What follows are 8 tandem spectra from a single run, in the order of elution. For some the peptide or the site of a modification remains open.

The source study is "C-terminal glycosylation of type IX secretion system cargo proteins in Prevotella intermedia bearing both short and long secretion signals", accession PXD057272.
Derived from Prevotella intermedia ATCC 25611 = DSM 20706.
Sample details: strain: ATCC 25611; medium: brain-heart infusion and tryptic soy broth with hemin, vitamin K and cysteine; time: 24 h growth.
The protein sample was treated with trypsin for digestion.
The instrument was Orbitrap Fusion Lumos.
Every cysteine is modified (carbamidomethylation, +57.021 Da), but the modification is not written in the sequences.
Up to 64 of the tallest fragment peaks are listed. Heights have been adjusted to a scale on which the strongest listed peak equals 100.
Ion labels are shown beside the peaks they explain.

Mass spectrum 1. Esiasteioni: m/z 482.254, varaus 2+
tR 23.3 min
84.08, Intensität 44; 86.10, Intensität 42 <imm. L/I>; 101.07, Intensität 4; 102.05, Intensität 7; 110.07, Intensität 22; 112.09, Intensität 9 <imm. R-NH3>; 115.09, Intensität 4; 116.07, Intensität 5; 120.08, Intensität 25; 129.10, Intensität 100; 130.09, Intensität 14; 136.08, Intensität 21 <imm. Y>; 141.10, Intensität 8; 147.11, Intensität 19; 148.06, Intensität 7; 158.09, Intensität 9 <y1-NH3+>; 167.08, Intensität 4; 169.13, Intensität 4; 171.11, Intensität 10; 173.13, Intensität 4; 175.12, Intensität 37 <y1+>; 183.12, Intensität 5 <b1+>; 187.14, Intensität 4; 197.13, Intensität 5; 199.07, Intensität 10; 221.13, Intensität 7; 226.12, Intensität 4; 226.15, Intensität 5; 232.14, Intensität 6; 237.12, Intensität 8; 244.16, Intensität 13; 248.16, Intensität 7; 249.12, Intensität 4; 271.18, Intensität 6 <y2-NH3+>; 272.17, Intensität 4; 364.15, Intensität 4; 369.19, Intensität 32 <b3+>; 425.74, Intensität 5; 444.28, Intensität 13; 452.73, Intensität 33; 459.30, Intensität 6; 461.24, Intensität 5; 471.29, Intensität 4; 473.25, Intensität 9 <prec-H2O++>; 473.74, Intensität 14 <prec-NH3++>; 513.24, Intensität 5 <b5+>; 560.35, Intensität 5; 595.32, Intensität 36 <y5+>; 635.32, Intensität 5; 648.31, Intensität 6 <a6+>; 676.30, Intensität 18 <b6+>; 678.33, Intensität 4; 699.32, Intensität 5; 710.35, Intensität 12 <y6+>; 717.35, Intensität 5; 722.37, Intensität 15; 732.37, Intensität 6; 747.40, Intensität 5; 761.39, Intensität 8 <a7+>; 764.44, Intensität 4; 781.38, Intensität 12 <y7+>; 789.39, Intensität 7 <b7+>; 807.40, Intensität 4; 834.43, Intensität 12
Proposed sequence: [Delta:H(2)C(2)]-RADGSYIR
Estimated confidence: 80%
Neutral mass: 962.493 Da

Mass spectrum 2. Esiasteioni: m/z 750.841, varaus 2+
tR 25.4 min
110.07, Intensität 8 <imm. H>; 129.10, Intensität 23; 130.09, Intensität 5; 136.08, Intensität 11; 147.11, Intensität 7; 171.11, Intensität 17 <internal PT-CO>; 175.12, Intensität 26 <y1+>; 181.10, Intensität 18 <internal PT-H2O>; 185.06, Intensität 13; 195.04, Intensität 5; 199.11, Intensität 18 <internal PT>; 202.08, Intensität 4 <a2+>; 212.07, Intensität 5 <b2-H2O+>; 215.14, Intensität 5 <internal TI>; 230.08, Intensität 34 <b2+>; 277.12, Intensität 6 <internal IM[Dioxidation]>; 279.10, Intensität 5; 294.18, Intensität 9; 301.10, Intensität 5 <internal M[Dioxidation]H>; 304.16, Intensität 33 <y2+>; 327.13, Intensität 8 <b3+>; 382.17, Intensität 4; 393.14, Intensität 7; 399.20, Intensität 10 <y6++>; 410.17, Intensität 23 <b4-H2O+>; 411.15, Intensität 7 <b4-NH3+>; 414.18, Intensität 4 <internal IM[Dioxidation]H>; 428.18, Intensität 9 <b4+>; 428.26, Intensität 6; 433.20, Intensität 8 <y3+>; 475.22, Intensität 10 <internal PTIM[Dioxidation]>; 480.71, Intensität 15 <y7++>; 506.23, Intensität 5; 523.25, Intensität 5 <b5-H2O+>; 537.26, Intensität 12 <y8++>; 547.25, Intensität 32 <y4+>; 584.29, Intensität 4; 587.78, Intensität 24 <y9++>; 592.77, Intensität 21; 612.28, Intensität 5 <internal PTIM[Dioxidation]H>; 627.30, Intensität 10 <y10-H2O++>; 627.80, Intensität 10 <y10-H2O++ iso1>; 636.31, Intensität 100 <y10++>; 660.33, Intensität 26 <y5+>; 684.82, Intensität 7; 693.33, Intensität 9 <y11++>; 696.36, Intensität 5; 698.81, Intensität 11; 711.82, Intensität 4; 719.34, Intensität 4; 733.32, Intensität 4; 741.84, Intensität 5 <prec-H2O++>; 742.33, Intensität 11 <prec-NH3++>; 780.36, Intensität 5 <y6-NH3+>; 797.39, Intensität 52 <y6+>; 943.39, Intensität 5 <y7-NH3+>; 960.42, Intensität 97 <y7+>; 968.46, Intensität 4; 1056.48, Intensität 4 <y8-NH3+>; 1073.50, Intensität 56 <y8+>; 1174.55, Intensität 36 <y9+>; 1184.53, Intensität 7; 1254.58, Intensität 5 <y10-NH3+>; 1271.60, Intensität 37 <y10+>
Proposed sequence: DNPTIM[Dioxidation]HLNEER
Estimated confidence: 90%
Cleavages seen: 11 of 11
Neutral mass: 1499.667 Da

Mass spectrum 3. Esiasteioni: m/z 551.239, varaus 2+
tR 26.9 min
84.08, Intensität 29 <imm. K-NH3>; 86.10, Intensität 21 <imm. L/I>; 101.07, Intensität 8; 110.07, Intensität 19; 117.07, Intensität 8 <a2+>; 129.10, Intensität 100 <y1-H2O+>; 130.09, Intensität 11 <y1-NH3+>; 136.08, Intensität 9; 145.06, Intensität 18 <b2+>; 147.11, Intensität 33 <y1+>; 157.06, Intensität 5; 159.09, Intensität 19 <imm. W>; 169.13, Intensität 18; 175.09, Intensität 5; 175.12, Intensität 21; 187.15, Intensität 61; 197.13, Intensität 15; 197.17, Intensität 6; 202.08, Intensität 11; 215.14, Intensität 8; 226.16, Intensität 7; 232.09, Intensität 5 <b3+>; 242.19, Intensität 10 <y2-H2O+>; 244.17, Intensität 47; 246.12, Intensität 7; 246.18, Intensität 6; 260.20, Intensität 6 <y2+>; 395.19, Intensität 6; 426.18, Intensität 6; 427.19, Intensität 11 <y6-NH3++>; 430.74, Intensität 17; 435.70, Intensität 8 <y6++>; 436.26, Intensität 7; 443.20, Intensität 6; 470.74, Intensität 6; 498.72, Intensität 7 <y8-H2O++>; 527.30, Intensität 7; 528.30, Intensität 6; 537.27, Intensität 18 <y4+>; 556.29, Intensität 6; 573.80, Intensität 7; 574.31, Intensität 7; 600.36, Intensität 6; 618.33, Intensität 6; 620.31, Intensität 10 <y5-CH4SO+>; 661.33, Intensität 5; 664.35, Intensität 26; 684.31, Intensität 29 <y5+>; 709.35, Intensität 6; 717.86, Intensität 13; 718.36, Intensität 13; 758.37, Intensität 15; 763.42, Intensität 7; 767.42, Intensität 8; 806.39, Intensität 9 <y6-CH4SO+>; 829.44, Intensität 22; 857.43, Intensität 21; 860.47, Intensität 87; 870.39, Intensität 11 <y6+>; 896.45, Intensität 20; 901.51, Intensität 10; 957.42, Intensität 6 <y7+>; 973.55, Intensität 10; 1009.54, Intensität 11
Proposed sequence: SGSWM[Oxidation]NM[Dioxidation]IK
Estimated confidence: 85%
Cleavages seen: 6 of 8
Neutral mass: 1100.463 Da

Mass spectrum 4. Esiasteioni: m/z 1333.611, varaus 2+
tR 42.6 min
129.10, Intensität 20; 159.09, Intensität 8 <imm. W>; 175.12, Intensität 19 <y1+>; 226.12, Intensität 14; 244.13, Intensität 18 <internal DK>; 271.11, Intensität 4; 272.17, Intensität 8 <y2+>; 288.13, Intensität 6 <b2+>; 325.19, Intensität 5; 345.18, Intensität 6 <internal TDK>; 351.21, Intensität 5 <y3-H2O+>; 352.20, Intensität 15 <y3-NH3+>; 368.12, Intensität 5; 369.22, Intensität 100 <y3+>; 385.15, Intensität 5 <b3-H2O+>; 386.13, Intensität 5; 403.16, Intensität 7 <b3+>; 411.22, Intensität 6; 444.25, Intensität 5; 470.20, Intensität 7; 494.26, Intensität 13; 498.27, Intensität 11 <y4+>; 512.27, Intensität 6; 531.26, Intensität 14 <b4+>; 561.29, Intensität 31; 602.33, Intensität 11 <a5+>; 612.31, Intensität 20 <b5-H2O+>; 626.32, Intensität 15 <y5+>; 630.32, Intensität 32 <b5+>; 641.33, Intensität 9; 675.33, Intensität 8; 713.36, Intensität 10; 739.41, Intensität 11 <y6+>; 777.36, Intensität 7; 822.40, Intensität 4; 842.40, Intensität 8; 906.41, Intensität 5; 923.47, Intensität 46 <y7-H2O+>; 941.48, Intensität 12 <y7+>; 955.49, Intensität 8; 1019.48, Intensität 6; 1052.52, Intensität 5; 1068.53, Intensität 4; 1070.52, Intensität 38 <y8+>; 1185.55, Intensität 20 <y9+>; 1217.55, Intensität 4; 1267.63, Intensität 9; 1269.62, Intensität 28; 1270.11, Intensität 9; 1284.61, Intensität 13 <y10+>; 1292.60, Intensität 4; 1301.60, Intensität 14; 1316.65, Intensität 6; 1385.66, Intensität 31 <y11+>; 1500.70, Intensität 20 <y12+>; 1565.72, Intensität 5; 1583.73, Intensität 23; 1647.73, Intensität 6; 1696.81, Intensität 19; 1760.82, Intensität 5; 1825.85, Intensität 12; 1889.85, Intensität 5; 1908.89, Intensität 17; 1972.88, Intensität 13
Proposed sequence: WTDKVMELM[Dioxidation]DTVDEW[Oxidation]IQEPPR
Estimated confidence: 90%
Cleavages seen: 16 of 20
Taxon: Prevotella intermedia
Neutral mass: 2665.207 Da

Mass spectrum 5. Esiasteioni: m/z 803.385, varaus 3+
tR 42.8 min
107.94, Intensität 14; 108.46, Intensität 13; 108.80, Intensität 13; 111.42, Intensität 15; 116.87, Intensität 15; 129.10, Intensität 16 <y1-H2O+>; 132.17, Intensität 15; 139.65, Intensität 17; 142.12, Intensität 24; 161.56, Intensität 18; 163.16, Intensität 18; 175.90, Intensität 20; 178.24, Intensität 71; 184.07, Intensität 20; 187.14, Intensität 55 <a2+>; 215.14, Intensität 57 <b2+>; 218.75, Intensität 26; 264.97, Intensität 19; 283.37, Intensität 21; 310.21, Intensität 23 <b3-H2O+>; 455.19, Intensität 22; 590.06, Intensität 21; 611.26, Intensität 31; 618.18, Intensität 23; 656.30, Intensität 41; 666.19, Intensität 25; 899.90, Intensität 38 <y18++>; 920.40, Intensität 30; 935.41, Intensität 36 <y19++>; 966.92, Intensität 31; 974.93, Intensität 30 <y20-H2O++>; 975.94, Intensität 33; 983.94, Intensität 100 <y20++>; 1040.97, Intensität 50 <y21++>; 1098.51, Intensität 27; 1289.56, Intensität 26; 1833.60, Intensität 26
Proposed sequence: ITINPASDNAADIINANGNIGSSK and a calcium ion in place of two protons (+37.947 Da), position not fixed by the fragments
Estimated confidence: 40%
Neutral mass: 2407.133 Da

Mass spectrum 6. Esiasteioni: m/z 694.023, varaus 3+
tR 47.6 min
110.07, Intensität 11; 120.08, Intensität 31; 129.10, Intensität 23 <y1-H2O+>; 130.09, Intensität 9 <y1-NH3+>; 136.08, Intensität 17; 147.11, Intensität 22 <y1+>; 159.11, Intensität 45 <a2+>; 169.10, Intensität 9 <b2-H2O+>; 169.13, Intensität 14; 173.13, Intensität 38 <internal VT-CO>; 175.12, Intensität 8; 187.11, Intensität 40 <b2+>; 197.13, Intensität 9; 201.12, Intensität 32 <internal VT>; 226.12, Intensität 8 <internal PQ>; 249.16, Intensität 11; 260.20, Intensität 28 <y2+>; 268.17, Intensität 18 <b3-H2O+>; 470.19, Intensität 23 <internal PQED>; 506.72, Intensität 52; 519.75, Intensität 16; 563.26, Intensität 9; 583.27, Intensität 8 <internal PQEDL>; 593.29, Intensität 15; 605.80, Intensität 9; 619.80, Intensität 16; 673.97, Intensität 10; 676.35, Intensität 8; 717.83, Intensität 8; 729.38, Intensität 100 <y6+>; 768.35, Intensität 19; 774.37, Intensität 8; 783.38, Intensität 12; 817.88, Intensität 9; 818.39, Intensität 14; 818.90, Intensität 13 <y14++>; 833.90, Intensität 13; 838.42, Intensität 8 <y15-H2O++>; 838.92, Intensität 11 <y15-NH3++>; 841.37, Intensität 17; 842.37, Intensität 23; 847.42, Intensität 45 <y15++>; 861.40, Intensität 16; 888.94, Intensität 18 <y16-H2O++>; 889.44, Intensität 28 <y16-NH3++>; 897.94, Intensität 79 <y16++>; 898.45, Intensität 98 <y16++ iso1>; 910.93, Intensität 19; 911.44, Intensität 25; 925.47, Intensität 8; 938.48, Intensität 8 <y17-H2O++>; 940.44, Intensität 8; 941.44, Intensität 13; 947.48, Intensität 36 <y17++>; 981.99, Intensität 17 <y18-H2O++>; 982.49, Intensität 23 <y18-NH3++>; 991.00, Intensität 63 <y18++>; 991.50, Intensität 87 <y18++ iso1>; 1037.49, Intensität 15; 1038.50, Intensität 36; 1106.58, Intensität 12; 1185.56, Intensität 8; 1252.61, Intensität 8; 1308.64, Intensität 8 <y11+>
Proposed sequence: VSVTGSIQSDILIPQEDLK plus a potassium ion in place of a proton (+37.956 Da), site not determined
Estimated confidence: 90%
Neutral mass: 2079.047 Da

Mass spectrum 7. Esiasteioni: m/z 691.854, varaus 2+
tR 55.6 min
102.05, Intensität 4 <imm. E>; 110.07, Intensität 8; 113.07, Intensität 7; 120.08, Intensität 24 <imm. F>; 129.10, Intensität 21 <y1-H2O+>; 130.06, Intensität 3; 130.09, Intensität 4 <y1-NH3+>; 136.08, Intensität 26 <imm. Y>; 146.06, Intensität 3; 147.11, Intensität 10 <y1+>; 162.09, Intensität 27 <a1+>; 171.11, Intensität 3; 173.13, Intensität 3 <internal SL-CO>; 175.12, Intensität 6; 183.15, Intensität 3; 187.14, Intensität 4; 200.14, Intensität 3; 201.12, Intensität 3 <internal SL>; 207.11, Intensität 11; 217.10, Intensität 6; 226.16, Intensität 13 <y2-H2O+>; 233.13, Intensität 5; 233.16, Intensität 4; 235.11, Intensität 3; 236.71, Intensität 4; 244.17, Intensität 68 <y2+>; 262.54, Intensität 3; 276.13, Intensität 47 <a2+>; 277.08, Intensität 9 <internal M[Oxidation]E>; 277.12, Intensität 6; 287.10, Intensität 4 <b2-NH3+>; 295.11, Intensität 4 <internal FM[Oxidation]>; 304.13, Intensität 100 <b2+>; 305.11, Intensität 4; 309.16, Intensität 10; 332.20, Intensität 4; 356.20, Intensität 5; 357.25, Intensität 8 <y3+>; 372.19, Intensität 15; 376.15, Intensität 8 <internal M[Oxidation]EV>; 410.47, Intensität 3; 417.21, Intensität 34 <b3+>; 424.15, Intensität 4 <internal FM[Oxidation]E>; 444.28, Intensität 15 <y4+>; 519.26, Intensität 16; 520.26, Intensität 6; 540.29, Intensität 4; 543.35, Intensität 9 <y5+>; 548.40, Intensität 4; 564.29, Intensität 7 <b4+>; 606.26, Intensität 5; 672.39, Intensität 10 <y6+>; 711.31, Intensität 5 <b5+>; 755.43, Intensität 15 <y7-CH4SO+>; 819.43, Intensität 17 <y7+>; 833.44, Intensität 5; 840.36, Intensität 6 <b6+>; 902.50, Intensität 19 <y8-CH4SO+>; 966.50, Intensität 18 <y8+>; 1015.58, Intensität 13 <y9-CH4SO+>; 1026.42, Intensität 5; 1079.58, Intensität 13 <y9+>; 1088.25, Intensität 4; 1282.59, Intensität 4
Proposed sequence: [Delta:H(2)C(2)]-YNLFM[Oxidation]EVSLPK
Estimated confidence: 85%
Cleavages seen: 9 of 10
Neutral mass: 1381.693 Da

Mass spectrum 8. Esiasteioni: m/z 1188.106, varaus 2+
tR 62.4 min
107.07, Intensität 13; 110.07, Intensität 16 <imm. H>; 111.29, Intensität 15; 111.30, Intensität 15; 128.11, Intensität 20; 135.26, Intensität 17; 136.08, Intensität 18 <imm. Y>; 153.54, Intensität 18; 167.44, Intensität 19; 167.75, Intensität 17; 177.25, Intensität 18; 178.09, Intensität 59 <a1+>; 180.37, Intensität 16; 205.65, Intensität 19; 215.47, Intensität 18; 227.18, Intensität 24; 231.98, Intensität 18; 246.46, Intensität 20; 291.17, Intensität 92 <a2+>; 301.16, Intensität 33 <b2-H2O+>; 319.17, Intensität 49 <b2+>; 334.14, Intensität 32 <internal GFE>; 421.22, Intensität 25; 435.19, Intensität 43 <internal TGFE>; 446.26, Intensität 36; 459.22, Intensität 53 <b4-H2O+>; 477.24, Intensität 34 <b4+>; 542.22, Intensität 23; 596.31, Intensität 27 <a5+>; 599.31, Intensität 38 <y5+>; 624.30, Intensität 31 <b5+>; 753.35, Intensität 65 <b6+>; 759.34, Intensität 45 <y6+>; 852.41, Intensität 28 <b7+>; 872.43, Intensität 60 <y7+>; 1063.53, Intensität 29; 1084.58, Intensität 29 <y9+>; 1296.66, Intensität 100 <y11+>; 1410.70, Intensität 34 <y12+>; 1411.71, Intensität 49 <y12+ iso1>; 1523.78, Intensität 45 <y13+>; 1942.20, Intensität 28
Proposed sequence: [Acetyl]-YLTGFEVLNPDLVICHLDSK
Estimated confidence: 90%
Cleavages seen: 11 of 19
Taxon: Prevotella intermedia
Neutral mass: 2374.197 Da